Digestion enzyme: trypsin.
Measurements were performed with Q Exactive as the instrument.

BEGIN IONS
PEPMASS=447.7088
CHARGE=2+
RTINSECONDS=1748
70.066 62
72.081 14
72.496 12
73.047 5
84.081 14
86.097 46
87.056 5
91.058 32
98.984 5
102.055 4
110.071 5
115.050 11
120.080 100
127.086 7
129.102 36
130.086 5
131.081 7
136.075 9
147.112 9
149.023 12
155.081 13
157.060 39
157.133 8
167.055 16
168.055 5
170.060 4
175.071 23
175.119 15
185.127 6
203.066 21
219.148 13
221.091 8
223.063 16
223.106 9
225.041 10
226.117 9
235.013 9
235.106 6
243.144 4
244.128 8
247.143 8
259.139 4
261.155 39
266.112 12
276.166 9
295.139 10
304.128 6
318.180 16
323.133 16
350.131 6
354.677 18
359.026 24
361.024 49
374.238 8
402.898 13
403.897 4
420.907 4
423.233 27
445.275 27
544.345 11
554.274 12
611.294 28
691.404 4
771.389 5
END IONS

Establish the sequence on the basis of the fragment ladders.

With a charge of 2+, the precursor at m/z 447.7088 amounts to 893.403 Da as a neutral molecule.

y series, read from the C-terminus, starting from water plus a proton (19.018):
y1 175.119: +156.101 = R
y2 276.166: +101.047 = T
y3 423.233: +147.067 = F
y4 554.274: +131.041 = M
y5 611.294: +57.020 = G
The whole peptide (MH+) lies 283.12 above the last y ion, matching a gap that may be P + W (this step gives no order)

Combined: (283.12 Da)GMFTR. These steps give only the mass of each gap.

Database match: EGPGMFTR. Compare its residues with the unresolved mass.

283.12 Da is EGP, whose residues add up to 283.117.
The peptide's calculated mass is 893.407 Da.

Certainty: confident, 99%
Fragment ions: 175.119 -> y1+, 276.166 -> y2+, 423.233 -> y3+, 554.274 -> y4+, 611.294 -> y5+, 354.677 -> y6++, 259.139 -> y2-NH3+, 266.112 -> b3-H2O+, 323.133 -> b4-H2O+, 102.055 -> a1+, 70.066 -> imm P, 120.080 -> imm F